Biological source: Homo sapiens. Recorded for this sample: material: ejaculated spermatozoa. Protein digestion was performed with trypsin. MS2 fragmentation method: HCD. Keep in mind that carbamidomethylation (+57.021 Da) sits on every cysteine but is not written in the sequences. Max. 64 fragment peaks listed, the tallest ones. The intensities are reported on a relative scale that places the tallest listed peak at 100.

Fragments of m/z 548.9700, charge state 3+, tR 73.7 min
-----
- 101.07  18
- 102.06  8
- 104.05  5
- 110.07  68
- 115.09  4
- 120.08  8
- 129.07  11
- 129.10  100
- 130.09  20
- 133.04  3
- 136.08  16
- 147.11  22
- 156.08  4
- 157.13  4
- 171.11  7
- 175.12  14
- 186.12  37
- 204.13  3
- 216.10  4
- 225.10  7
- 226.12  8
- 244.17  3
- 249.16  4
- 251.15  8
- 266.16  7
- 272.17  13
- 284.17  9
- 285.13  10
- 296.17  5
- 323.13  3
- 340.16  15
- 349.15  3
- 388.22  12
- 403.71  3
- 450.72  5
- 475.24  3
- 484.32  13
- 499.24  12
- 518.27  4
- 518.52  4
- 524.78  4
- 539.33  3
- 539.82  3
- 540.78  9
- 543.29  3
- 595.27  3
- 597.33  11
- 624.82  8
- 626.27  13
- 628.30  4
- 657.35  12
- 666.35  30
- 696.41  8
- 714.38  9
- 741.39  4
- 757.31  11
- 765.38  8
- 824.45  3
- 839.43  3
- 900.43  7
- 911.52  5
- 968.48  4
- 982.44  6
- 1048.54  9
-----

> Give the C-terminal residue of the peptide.
K, that is, lysine.

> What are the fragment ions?
a2+ at 101.07, E immonium at 102.06, H immonium at 110.07, b2+ at 129.07, y1-H2O+ at 129.10, y1-NH3+ at 130.09, y1+ at 147.11, y2-H2O+ at 266.16, y2+ at 284.17, b4-H2O+ at 296.17, b10++ at 475.24, b11++ at 524.78, precursor-NH3+++ at 543.29, b7+ at 597.33, b13++ at 624.82, y12-H2O++ at 657.35, y12++ at 666.35, y6+ at 696.41, y7+ at 824.45, b11+ at 1048.54

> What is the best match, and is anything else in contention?
1) GAGKPSVHSQVAELHK (probable, 90%)

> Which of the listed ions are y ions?
y1, y2, y6, y7 and y12.

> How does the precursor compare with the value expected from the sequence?
Calculation gives m/z 548.9654, hence an error of +8.4 ppm.